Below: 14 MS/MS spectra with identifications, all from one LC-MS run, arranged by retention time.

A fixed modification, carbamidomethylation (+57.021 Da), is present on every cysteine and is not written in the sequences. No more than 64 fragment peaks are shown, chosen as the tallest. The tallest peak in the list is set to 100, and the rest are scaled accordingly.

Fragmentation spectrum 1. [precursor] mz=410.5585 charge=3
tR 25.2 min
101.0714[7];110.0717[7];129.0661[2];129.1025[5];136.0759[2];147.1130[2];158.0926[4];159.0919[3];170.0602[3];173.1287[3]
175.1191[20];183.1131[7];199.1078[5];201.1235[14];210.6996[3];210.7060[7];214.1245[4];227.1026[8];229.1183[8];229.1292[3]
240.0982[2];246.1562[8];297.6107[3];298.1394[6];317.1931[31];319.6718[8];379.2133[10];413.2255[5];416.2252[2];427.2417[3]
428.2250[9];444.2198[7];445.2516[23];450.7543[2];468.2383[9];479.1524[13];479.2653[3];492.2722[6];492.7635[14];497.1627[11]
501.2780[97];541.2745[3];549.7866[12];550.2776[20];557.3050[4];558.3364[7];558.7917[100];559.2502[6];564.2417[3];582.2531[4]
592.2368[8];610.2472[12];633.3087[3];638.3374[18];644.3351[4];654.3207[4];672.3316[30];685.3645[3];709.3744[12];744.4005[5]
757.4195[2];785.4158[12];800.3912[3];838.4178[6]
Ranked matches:
1. LDTRGELQAAR - 99%
Molecular formula: C50H88N18O18; Matched intensity: 67%; Species: Homo sapiens; Observed mass: 1228.654 Da
Annotated peaks: 558.7917 y10 2+; 501.2780 y9 2+; 317.1931 y3; 672.3316 b6; 445.2516 y4; 175.1191 y1; 550.2776 y10-NH3 2+; 492.7635 b9 2+; 201.1235 a2; 549.7866 y10-H2O 2+; 785.4158 b7; 428.2250 y4-NH3; 229.1183 b2; 246.1562 y2; 101.0714 imm Q; 558.3364 y5; 444.2198 internal-TRGE; 492.2722 y9-H2O 2+; 744.4005 y7; 158.0926 y1-NH3; 644.3351 a6; 654.3207 b6-H2O; 229.1292 y2-NH3; 427.2417 y4-H2O; 757.4195 a7; 450.7543 y8 2+

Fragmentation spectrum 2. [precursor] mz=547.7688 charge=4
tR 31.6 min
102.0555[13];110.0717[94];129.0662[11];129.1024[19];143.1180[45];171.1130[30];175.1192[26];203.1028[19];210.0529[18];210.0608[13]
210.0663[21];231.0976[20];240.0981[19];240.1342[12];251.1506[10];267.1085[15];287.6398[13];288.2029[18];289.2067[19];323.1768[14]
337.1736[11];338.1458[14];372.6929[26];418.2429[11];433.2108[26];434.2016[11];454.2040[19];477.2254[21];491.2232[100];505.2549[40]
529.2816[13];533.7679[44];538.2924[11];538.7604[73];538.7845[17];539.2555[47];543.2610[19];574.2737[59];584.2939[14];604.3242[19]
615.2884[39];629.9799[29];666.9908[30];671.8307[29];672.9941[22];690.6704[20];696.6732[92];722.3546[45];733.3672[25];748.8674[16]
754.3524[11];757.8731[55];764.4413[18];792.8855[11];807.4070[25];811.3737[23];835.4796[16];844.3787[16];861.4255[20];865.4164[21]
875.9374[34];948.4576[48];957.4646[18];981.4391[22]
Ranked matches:
1. VAEHHVATLSGHSQEVCGLR picked at isotope +1 - 90%
Molecular formula: C91H147N31O30S; Matched intensity: 54%; Species: Homo sapiens; Observed mass: 2187.046 Da (M+1 peak)
Annotated peaks: 110.0717 imm H; 696.6732 y19 3+; 574.2737 b5; 757.8731 y14 2+; 948.4576 y8; 722.3546 y13 2+; 143.1180 a2; 505.2549 y4; 615.2884 y11 2+; 875.9374 y16 2+; 171.1130 b2; 671.8307 y12 2+; 629.9799 y17 3+; 372.6929 b7 2+; 175.1192 y1; 733.3672 y6; 807.4070 y15 2+; 672.9941 y18 3+; 861.4255 y7; 604.3242 y5; 543.2610 y9 2+; 288.2029 y2; 748.8674 y14-H2O 2+; 267.1085 internal-EH; 584.2939 y16 3+; 338.1458 internal-AEH; 287.6398 b5 2+; 102.0555 imm E; 337.1736 b6 2+

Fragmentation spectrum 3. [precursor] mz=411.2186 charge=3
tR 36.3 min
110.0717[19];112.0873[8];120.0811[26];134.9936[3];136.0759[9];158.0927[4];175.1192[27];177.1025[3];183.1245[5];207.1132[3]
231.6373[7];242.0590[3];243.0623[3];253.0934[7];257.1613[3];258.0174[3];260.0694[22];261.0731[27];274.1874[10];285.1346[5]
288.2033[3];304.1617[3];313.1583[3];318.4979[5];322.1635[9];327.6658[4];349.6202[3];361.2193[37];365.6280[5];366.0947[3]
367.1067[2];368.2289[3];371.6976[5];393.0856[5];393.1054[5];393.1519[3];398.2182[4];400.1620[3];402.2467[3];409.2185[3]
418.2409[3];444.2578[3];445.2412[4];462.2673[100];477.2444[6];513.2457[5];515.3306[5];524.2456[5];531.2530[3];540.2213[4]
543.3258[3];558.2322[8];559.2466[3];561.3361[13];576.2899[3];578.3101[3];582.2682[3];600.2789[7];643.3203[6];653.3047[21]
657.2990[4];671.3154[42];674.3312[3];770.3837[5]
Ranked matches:
1. LFHDSAVTSVR - 99%
Molecular formula: C54H86N16O17; Matched intensity: 66%; Species: Homo sapiens; Observed mass: 1230.634 Da
Annotated peaks: 462.2673 y4; 671.3154 b6; 361.2193 y3; 175.1192 y1; 120.0811 imm F; 653.3047 b6-H2O; 110.0717 imm H; 561.3361 y5; 274.1874 y2; 112.0873 imm R-NH3; 253.0934 internal-HD; 600.2789 b5; 231.6373 y4 2+; 643.3203 a6; 477.2444 y9-H2O 2+; 770.3837 b7; 513.2457 b4; 285.1346 internal-FH; 398.2182 b3; 158.0927 y1-NH3; 445.2412 y4-NH3; 257.1613 y2-NH3; 582.2682 b5-H2O; 444.2578 y4-H2O; 400.1620 internal-FHD; 543.3258 y5-H2O

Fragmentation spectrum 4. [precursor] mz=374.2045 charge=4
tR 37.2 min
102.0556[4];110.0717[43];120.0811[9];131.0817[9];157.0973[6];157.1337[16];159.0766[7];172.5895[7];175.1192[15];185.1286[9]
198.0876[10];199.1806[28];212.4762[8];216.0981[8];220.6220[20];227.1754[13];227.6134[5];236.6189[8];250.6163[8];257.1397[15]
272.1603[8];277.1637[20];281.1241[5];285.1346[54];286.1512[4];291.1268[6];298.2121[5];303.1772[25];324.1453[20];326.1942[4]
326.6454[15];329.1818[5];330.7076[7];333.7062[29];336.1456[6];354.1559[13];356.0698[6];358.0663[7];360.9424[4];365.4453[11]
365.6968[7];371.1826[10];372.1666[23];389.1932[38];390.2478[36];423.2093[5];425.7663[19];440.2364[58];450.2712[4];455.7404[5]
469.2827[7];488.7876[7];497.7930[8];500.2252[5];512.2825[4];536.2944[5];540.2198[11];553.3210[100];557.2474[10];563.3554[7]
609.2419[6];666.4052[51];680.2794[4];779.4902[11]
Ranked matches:
1. HFSQGSALILHQR - 99%
Molecular formula: C66H104N22O18; Matched intensity: 77%; Species: Homo sapiens; Observed mass: 1492.789 Da
Annotated peaks: 553.3210 y4; 440.2364 y3; 285.1346 b2; 666.4052 y5; 110.0717 imm H; 390.2478 y6 2+; 333.7062 y5 2+; 199.1806 internal-LI-CO; 303.1772 y2; 372.1666 b3; 220.6220 y3 2+; 277.1637 y4 2+; 425.7663 y7 2+; 157.1337 internal-AL-CO; 257.1397 a2; 175.1192 y1; 354.1559 b3-H2O; 227.1754 internal-LI; 779.4902 y6; 540.2198 b5-NH3; 198.0876 internal-SQ-H2O; 557.2474 b5; 131.0817 internal-SA-CO; 185.1286 internal-AL; 120.0811 imm F; 272.1603 internal-SAL; 250.6163 b4 2+; 497.7930 y9 2+; 216.0981 internal-SQ; 159.0766 internal-SA; 469.2827 y8 2+; 488.7876 y9-H2O 2+; 500.2252 b4; 329.1818 internal-GSAL; 298.2121 internal-ALI; 423.2093 y3-NH3; 536.2944 y4-NH3; 286.1512 y2-NH3

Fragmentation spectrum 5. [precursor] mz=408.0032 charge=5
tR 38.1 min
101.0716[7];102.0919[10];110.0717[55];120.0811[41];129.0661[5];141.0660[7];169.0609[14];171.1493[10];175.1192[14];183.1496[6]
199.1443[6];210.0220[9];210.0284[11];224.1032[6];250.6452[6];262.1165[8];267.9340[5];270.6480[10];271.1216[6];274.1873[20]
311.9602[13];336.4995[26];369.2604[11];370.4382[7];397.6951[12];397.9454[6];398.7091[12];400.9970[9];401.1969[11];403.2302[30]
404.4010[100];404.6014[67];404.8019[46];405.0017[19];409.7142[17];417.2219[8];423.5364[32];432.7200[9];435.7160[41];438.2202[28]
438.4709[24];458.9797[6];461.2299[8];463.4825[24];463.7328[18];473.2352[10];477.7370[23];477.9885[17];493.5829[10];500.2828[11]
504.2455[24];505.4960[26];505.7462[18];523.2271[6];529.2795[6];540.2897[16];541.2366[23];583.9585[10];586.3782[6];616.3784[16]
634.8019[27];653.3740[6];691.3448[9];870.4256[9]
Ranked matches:
1. QGTDRPLGGFHGCIHEVR - 99%
Molecular formula: C86H134N30O26S; Matched intensity: 62%; Species: Homo sapiens; Observed mass: 2034.980 Da
Annotated peaks: 404.4010 p-H2O 5+; 404.6014 p-NH3 5+; 110.0717 imm H; 404.8019 p-NH3 5+ isotope; 120.0811 imm F; 435.7160 y7 2+; 423.5364 y11 3+; 403.2302 y3; 634.8019 y11 2+; 336.4995 y8 3+; 504.2455 y8 2+; 541.2366 b5-NH3; 274.1873 y2; 405.0017 p-NH3 5+ 2nd isotope; 540.2897 y4; 169.0609 b2-NH3; 175.1192 y1; 493.5829 y13 3+; 270.6480 y4 2+; 583.9585 y15 3+; 870.4256 y7; 432.7200 b9-H2O 2+; 691.3448 y12 2+; 262.1165 internal-GGF; 461.2299 y12 3+; 101.0716 a1; 271.1216 b5-NH3 2+; 653.3740 y5

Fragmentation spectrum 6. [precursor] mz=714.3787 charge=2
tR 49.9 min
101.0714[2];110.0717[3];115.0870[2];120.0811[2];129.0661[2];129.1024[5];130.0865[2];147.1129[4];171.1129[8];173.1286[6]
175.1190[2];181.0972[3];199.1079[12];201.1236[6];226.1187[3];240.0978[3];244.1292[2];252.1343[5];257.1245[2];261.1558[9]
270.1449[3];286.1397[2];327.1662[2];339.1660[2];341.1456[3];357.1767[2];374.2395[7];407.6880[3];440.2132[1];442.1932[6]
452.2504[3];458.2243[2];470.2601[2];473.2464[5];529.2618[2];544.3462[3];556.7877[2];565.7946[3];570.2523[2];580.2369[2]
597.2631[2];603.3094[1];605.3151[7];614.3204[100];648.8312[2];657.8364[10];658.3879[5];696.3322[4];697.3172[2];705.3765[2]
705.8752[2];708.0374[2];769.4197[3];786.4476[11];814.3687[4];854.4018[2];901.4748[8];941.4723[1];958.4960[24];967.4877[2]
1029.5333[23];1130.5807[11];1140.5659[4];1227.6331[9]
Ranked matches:
1. ISPTAGN(+0.98)QNGLLNK - 95%
Molecular formula: C60H102N18O22; Matched intensity: 84%; Species: Homo sapiens; Observed mass: 1426.743 Da
Annotated peaks: 614.3204 y12 2+; 958.4960 y9; 1029.5333 y10; 199.1079 internal-PT; 1130.5807 y11; 786.4476 y7; 657.8364 y13 2+; 1227.6331 y12; 261.1558 y2; 901.4748 y8; 171.1129 internal-GL; 605.3151 y12-H2O 2+; 374.2395 y3; 173.1286 a2; 442.1932 internal-PTAGN(+0.98); 201.1236 b2; 658.3879 y6; 129.1024 y1-H2O; 252.1343 internal-PTA-H2O; 147.1129 y1; 181.0972 internal-PT-H2O; 270.1449 internal-PTA; 769.4197 y7-NH3; 565.7946 y11 2+; 544.3462 y5; 452.2504 b5-H2O; 470.2601 b5; 648.8312 y13-H2O 2+; 705.8752 p-H2O 2+ isotope; 570.2523 internal-PTAGN(+0.98)Q; 705.3765 p-H2O 2+; 129.0661 internal-AG; 556.7877 y11-H2O 2+; 244.1292 y2-NH3; 357.1767 internal-SPTA; 101.0714 imm Q; 130.0865 y1-NH3; 327.1662 internal-PTAG; 286.1397 internal-SPT; 941.4723 y9-NH3

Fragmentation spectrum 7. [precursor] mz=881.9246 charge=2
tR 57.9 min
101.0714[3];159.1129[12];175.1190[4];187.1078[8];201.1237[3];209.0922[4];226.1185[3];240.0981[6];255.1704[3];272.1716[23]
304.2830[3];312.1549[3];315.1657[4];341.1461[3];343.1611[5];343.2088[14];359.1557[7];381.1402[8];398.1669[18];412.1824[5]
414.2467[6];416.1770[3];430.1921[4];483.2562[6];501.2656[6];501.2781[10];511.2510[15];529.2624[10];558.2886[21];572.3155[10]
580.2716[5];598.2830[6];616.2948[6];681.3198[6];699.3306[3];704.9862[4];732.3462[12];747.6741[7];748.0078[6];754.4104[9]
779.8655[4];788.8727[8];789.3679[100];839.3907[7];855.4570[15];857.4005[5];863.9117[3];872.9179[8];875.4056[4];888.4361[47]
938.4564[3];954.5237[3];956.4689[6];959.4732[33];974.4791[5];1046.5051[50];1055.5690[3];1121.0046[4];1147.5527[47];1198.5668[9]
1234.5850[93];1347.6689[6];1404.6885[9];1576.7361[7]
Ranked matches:
1. SVGDGLSTSAVGCASAAPR - 99%
Molecular formula: C70H119N23O28S; Matched intensity: 81%; Species: Homo sapiens; Observed mass: 1761.835 Da
Annotated peaks: 789.3679 y8; 1234.5850 y13; 1046.5051 y11; 888.4361 y9; 1147.5527 y12; 959.4732 y10; 272.1716 y2; 398.1669 b5-H2O; 511.2510 b6-H2O; 343.2088 y3; 159.1129 a2; 732.3462 y7; 572.3155 y6; 501.2781 y5; 529.2624 b6; 1404.6885 y15; 187.1078 b2; 788.8727 y17 2+; 872.9179 p-H2O 2+; 359.1557 b4; 1576.7361 y17; 501.2656 a6; 414.2467 y4; 598.2830 b7-H2O; 1347.6689 y14; 616.2948 b7; 956.4689 b11-H2O; 857.4005 b10-H2O; 343.1611 internal-GDGL; 974.4791 b11; 175.1190 y1; 875.4056 b10; 779.8655 y17-H2O 2+; 315.1657 internal-SAVG; 416.1770 b5; 201.1237 internal-LS; 699.3306 b8-H2O; 341.1461 b4-H2O; 226.1185 b3-H2O

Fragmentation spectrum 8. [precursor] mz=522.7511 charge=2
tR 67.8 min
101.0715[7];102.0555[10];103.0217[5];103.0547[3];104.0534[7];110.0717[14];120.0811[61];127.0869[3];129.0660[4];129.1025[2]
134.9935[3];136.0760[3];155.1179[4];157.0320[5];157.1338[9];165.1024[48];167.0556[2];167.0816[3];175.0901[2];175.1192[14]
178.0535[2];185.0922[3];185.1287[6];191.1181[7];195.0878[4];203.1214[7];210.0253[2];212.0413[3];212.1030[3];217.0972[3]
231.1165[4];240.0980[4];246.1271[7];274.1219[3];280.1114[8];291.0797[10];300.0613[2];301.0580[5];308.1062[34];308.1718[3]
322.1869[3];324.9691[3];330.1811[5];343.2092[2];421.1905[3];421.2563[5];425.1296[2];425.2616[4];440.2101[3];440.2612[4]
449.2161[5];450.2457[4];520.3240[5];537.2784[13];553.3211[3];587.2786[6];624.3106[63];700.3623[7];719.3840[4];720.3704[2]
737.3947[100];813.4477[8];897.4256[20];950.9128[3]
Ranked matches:
1. FCLSSQFR - 99%
Molecular formula: C46H69N13O13S; Matched intensity: 58%; Species: Homo sapiens; Observed mass: 1043.488 Da
Annotated peaks: 737.3947 y6; 624.3106 y5; 120.0811 imm F; 308.1062 b2; 897.4256 y7; 175.1192 y1; 537.2784 y4; 280.1114 a2; 101.0715 imm Q; 246.1271 internal-CL-CO; 449.2161 y7 2+; 719.3840 y6-H2O; 450.2457 y3; 274.1219 internal-CL; 322.1869 y2; 440.2101 y7-H2O 2+; 421.1905 b3; 720.3704 y6-NH3

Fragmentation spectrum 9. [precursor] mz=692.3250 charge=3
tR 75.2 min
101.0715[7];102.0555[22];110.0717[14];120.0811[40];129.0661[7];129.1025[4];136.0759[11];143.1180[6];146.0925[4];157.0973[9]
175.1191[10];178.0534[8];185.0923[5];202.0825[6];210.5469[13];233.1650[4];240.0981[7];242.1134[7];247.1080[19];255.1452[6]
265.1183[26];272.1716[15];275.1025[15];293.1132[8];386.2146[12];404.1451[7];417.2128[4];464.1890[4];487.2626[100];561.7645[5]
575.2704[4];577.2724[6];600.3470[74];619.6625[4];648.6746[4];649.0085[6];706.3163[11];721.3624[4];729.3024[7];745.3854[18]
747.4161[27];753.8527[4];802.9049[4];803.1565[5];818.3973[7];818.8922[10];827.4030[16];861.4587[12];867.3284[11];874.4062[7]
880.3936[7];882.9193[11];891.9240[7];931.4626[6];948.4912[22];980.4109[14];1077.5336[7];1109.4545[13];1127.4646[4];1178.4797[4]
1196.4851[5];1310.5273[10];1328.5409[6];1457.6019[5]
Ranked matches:
1. EYEPDHNLESNFITNPR - 99%
Molecular formula: C90H131N25O32; Matched intensity: 77%; Species: Homo sapiens; Observed mass: 2073.953 Da
Annotated peaks: 487.2626 y4; 600.3470 y5; 120.0811 imm F; 747.4161 y6; 265.1183 a2; 948.4912 y8; 102.0555 a1; 827.4030 y14 2+; 275.1025 b2-H2O; 272.1716 y2; 110.0717 imm H; 980.4109 b8-H2O; 1109.4545 b9-H2O; 386.2146 y3; 861.4587 y7; 706.3163 internal-PDHNLE; 136.0759 imm Y; 867.3284 b7-H2O; 882.9193 y15-H2O 2+; 818.8922 y14-NH3 2+; 175.1191 y1; 1310.5273 b11-H2O; 293.1132 b2; 729.3024 b12-H2O 2+; 818.3973 y14-H2O 2+; 404.1451 b3-H2O; 1077.5336 y9; 891.9240 y15 2+; 255.1452 y2-NH3; 202.0825 internal-SN; 1328.5409 b11; 931.4626 y8-NH3; 577.2724 internal-PDHNL; 1457.6019 b12-H2O; 1196.4851 b10-H2O; 1127.4646 b9; 464.1890 internal-PDHN; 721.3624 y12 2+

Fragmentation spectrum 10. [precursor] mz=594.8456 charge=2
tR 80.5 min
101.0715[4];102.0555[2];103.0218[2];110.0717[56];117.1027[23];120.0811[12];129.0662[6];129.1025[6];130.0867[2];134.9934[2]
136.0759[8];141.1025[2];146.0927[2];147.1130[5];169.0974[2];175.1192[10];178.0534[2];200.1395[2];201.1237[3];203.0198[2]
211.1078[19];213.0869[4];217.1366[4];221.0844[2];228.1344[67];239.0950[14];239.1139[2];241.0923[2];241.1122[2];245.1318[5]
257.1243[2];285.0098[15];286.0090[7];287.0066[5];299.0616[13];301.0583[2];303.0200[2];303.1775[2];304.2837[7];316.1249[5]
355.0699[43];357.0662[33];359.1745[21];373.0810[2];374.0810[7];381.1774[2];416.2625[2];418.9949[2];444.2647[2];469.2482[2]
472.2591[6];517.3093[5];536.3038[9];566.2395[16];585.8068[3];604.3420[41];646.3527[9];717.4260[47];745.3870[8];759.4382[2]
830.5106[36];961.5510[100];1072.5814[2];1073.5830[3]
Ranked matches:
1. VQMLISTLQR - 99%
Molecular formula: C51H93N15O15S; Matched intensity: 53%; Species: Homo sapiens; Observed mass: 1187.677 Da
Annotated peaks: 961.5510 y8; 228.1344 b2; 717.4260 y6; 604.3420 y5; 830.5106 y7; 359.1745 b3; 211.1078 b2-NH3; 175.1192 y1; 536.3038 y9-H2O 2+; 472.2591 b4; 517.3093 y4; 245.1318 internal-ML; 101.0715 imm Q; 217.1366 internal-ML-CO; 201.1237 internal-IS; 1073.5830 y9-NH3 isotope; 1072.5814 y9-NH3; 444.2647 a4; 200.1395 a2; 416.2625 y3; 303.1775 y2

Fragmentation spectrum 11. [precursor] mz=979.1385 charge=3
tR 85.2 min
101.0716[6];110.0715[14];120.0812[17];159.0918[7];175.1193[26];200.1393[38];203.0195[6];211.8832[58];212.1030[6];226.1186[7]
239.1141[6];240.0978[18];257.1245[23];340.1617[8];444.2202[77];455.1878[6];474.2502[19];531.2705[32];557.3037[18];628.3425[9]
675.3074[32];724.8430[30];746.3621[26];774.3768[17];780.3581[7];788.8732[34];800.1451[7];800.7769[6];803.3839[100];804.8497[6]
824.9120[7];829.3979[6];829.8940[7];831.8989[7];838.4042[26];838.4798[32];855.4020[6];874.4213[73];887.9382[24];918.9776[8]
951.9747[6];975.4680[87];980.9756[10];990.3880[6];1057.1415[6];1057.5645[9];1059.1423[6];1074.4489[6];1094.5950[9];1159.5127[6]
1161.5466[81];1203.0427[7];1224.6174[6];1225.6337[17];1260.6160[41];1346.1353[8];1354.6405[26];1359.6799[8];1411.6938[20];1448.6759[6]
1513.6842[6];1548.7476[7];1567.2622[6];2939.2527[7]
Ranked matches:
1. NLPQNTGLHDQETGAVVWTAGSQGPAMR - 90%
Molecular formula: C124H195N39O42S; Matched intensity: 60%; Species: Homo sapiens; Observed mass: 2934.394 Da
Annotated peaks: 803.3839 y8; 975.4680 y10; 1161.5466 y11; 874.4213 y9; 1260.6160 y12; 200.1393 a2; 788.8732 b15 2+; 531.2705 y5; 724.8430 b13 2+; 838.4042 b16 2+; 1354.6405 y26 2+; 746.3621 y7; 175.1193 y1; 887.9382 b17 2+; 474.2502 y4; 110.0715 imm H; 980.9756 b18 2+; 1346.1353 y26-NH3 2+; 340.1617 internal-PQN; 1359.6799 y13; 159.0918 imm W; 226.1186 internal-PQ; 829.8940 b16-NH3 2+; 780.3581 b15-NH3 2+; 101.0716 imm Q; 1448.6759 b13; 829.3979 b16-H2O 2+

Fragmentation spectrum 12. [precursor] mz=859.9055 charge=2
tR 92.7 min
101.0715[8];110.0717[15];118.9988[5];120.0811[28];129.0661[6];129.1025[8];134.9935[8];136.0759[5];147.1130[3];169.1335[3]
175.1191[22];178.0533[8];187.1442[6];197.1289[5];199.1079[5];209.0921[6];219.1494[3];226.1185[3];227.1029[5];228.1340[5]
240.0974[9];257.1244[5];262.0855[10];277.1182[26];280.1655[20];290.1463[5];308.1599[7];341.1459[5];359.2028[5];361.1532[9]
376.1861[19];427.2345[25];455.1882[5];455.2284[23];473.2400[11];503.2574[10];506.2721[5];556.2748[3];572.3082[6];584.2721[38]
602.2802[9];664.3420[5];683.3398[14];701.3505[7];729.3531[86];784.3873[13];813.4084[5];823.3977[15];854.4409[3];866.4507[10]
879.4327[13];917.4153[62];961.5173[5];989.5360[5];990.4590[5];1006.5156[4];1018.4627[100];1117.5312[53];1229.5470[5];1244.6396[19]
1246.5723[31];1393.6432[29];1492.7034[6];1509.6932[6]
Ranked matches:
1. EPVFEVTGMPENVDR - 99%
Molecular formula: C74H115N19O26S; Matched intensity: 71%; Observed mass: 1717.796 Da
Annotated peaks: 1018.4627 y9; 729.3531 y6; 917.4153 y8; 1117.5312 y10; 584.2721 b5-H2O; 1246.5723 y11; 1393.6432 y12; 120.0811 imm F; 277.1182 internal-FE; 455.2284 b4-H2O; 175.1191 y1; 376.1861 internal-VFE; 683.3398 b6-H2O; 784.3873 b7-H2O; 473.2400 b4; 503.2574 y4; 602.2802 b5; 701.3505 b6; 308.1599 b3-H2O; 1492.7034 y13; 209.0921 b2-H2O; 572.3082 internal-PVFEV; 341.1459 internal-PEN; 227.1029 b2; 990.4590 b9; 1229.5470 y11-NH3; 197.1289 internal-PV; 290.1463 y2; 199.1079 a2; 169.1335 internal-PV-CO

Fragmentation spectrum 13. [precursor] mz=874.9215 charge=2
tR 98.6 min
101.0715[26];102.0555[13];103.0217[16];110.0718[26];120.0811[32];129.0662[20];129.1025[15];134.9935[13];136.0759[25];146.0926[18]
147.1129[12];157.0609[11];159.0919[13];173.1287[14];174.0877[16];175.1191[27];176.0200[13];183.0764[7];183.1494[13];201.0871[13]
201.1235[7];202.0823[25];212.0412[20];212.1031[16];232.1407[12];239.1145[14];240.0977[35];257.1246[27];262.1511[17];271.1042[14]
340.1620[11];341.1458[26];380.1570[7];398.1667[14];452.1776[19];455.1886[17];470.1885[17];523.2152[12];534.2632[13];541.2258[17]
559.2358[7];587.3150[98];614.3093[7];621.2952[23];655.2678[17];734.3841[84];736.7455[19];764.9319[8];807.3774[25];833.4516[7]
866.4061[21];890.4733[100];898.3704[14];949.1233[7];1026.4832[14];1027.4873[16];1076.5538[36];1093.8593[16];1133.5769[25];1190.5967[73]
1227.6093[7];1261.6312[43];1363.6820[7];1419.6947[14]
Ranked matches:
1. EAEGTAGGWGVFPEVSR - 99%
Molecular formula: C77H113N21O26; Matched intensity: 54%; Species: Homo sapiens; Observed mass: 1747.828 Da
Annotated peaks: 890.4733 y8; 587.3150 y5; 734.3841 y6; 1190.5967 y11; 1261.6312 y12; 1076.5538 y9; 120.0811 imm F; 175.1191 y1; 101.0715 internal-AG-CO; 1133.5769 y10; 866.4061 p-NH3 2+; 129.0662 internal-AG; 262.1511 y2; 470.1885 b5-H2O; 655.2678 b8-H2O; 541.2258 b6-H2O; 898.3704 b10-H2O; 1419.6947 y14; 102.0555 a1; 159.0919 imm W; 201.0871 b2; 559.2358 b6; 833.4516 y7; 183.0764 b2-H2O

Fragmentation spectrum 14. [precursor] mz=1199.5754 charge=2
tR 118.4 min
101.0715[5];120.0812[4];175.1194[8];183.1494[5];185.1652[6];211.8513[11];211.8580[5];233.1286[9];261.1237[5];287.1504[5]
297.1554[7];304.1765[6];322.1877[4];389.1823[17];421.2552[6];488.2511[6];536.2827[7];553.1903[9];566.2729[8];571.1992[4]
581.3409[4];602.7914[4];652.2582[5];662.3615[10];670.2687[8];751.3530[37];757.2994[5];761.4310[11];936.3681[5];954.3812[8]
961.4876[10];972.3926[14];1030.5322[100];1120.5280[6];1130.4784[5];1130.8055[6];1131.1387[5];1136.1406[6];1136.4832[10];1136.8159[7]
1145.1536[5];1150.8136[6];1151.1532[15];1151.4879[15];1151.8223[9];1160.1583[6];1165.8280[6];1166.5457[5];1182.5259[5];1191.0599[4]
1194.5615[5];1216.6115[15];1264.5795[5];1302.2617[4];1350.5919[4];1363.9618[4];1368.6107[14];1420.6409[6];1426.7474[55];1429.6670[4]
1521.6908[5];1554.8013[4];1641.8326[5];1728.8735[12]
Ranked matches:
1. ADGPDDVSSQPLWPGDVGYGPLR - 90%
Molecular formula: C106H156N28O36; Matched intensity: 49%; Species: Homo sapiens; Observed mass: 2397.136 Da
Annotated peaks: 1030.5322 y10; 1426.7474 y13; 1216.6115 y11; 972.3926 b10; 1368.6107 b13; 1728.8735 y16; 761.4310 y7; 662.3615 y6; 553.1903 b6-H2O; 954.3812 b10-H2O; 670.2687 b7; 175.1194 y1; 101.0715 imm Q; 1641.8326 y15; 757.2994 b8; 1182.5259 b12; 652.2582 b7-H2O; 1191.0599 p-NH3 2+; 1350.5919 b13-H2O; 571.1992 b6; 1554.8013 y14

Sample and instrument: This sample is of Homo sapiens origin. Sample details: strain: U2OS; material: cells; method: Q Exactive HF. Enzyme: trypsin. The technique used to fragment the peptides was HCD.